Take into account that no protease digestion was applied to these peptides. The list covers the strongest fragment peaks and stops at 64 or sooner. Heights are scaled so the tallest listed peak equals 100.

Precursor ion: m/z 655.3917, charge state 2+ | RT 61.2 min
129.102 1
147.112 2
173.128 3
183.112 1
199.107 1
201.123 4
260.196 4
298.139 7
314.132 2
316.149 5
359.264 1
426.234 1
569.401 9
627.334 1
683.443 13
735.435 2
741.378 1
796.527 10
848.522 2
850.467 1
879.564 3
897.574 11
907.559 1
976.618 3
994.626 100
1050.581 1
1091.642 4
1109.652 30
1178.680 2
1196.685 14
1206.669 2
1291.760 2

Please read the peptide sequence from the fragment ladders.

Converting the precursor at m/z 655.3917 (2+) to neutral mass gives 1308.769 Da.

Reading the y ions from the C-terminus, with water plus a proton (19.018) as the start:
y1 147.112: +128.094 = K
y2 260.196: +113.084 = L/I
y3 359.264: +99.068 = V
y5 569.401: +210.137 = tentatively L/I + P, order unknown
y6 683.443: +114.042 = N
y7 796.527: +113.084 = L/I
y8 897.574: +101.047 = T
y9 994.626: +97.052 = P
y10 1109.652: +115.026 = D
y11 1196.685: +87.033 = S
Subtracting the last y ion from MH+: 113.09 = L/I

b ladder, starting at 1.007 for a proton, read from the N-terminus:
b2 201.123: +200.116 = tentatively L/I + S, or T + V, order unknown
b3 316.149: +115.026 = D
b(n) 627.334: +311.185 = an open gap
b(n) 741.378: +114.044 = N
b(n) 1050.581: +309.203 = an open gap
Last b ion to whole peptide (MH+, less water): 241.18 = tentatively K + L/I, order unknown

Together the steps give LSDPTLN<210.137>VLK, with each open stretch written as its mass. Leu and Ile weigh the same, so both are written L.

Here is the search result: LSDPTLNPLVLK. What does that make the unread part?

- PL: calculated 210.137, observed 210.137
The whole peptide comes to 1308.765 Da, against 1308.769 measured.

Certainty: very strong
Ion assignments: {"y9": 994.626, "y10": 1109.652, "y11": 1196.685, "y6": 683.443, "y8": 897.574, "y7": 796.527, "y5": 569.401, "b3-H2O": 298.139, "b3": 316.149, "b2": 201.123, "y2": 260.196, "y10-H2O": 1091.642, "a2": 173.128, "y9-H2O": 976.618, "y8-H2O": 879.564, "y11-H2O": 1178.680, "y1": 147.112, "internal DPT": 314.132, "y1-H2O": 129.102, "b2-H2O": 183.112, "b7": 741.378, "internal PTLN": 426.234, "internal PT": 199.107, "b10": 1050.581, "y3": 359.264, "b6": 627.334}